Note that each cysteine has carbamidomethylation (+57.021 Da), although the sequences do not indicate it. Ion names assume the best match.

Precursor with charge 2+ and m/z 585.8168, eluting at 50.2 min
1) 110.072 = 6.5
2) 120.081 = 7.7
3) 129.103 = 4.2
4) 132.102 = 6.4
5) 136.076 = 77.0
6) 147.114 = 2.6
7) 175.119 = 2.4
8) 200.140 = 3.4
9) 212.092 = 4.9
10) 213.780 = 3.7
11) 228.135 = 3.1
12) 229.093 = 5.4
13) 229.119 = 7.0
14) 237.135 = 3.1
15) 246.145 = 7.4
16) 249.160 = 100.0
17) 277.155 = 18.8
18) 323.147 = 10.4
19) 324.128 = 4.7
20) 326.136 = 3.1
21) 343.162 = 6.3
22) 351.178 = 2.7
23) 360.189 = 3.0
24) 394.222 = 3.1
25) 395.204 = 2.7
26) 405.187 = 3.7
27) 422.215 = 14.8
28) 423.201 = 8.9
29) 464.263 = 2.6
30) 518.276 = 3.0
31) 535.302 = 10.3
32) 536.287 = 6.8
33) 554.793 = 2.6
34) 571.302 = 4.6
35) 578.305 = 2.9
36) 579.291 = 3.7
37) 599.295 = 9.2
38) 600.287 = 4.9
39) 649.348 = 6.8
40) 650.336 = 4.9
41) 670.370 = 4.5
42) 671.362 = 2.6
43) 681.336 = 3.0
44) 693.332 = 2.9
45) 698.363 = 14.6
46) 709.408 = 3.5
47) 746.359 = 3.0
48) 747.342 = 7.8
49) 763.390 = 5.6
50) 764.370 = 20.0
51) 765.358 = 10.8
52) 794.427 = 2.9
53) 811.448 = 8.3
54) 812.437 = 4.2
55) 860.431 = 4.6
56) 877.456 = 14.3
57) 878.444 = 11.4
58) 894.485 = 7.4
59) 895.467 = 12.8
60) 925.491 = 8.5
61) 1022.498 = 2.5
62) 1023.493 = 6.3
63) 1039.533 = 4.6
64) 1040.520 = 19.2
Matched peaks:
| m/z | ion |
|---|---|
| 110.072 | imm(H) |
| 132.102 | y1 |
| 136.076 | imm(Y) |
| 228.135 | y2-H2O |
| 229.093 | NN internal |
| 229.119 | y2-NH3 |
| 237.135 | HV internal |
| 246.145 | y2 |
| 249.160 | a2 |
| 277.155 | b2 |
| 323.147 | ANH internal |
| 343.162 | y3-NH3 |
| 351.178 | NHV internal |
| 360.189 | y3 |
| 422.215 | ANHV internal |
| 464.263 | NHVL internal |
| 571.302 | a5 |
| 599.295 | b5 |
| 670.370 | a6 |
| 681.336 | b6-NH3 |
| 698.363 | b6 |
| 709.408 | y6 |
| 794.427 | b7-NH3 |
| 811.448 | b7 |
| 877.456 | y8-NH3 |
| 894.485 | y8 |
| 925.491 | b8 |
| 1022.498 | b9-NH3 |
| 1039.533 | b9 |
Putative IDs:
1. YIANHVLNNL 99%
Chemical formula: C53H83N15O15
Intensity explained: 63%
Bonds covered: 7 of 9
Taxon: Danio rerio
Observed mass: 1169.619 Da
Stretches of unproven order: Y1-I2, A3-N4

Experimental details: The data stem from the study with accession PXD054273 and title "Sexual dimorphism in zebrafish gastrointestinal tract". Source species: Danio rerio. Recorded for this sample: material: gastrointestinal tract. Proteolysis: trypsin. For these measurements the instrument was Q Exactive HF and fragmentation was done by HCD.